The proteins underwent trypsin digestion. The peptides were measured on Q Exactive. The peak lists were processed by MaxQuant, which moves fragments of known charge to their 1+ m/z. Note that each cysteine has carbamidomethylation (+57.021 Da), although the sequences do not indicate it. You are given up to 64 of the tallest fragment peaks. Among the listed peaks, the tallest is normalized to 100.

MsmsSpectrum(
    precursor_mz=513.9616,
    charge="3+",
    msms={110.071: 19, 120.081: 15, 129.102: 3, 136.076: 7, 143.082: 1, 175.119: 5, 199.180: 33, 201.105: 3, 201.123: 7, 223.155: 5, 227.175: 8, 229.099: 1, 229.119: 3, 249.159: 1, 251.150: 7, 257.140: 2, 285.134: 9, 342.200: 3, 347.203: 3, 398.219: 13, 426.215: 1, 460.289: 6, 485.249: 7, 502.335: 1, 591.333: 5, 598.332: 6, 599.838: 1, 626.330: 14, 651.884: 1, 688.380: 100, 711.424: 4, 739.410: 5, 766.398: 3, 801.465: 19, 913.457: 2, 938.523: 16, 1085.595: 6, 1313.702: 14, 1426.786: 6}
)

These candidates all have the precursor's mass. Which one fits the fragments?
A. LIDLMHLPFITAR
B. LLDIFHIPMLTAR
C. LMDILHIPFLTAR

Choose B, LLDIFHIPMLTAR. Counting the matched b and y ions gives 9 for A, 14 for B and 4 for C.

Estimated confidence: 99%
Peak identities: 175.12 = y1, 347.20 = y3, 460.29 = y4, 591.33 = y5, 688.38 = y6, 801.47 = y7, 938.52 = y8, 1085.60 = y9, 599.84 = y10++, 1313.70 = y11, 1426.79 = y12, 227.18 = b2, 342.20 = b3, 739.41 = b6, 199.18 = a2, 201.11 = internal PM-CO, 201.12 = internal LD-CO, 223.16 = internal HI-CO, 229.10 = internal PM, 229.12 = internal LD, 251.15 = internal HI, 257.14 = internal FH-CO, 285.13 = internal FH, 398.22 = internal IFH, 110.07 = imm H, 120.08 = imm F